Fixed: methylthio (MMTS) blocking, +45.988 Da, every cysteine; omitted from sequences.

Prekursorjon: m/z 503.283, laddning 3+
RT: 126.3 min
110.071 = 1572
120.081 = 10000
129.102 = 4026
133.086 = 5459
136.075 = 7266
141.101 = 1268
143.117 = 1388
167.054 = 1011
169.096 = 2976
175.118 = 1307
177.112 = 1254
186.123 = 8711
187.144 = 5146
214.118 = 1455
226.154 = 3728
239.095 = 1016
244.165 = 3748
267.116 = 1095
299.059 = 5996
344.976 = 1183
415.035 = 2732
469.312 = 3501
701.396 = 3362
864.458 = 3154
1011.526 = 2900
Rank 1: NVIGIFYTMPKPK
How sure: confident, 99%
Chemical formula: C72H114N16O17S; Theoretical neutral mass: 1506.8269 Da; Matched intensity: 61%; Bond coverage: 6 of 12; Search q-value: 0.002; Protein match: Mitochondrial import inner membrane translocase subunit TIM54 (TIM54, P47045); Position in protein: 210-222; Observed mass: 1506.827 Da
Peak assignments: 244.165: y2, 469.312: y4, 701.396: y6, 864.458: y7, 1011.526: y8, 214.118: b2, 129.102: y1-H2O, 226.154: y2-H2O, 186.123: a2, 120.081: immonium F, 136.075: immonium Y

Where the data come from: Species: Saccharomyces cerevisiae. Yeast grown in YPD to mid-log phase and lysed by cryogrinding with NEM. Lysate was native or urea-denatured, then pulled down with OtUBD or control resin and eluted with glycine pH 2.5. Proteins were MMTS-alkylated, trypsin-digested and analysed by LC-MS/MS on a Q Exactive. Sample conditions: material: whole cell lysate, affinity pulldown eluate; medium: YPD; time: mid-exponential phase. Digestion: trypsin. The instrument was Q Exactive.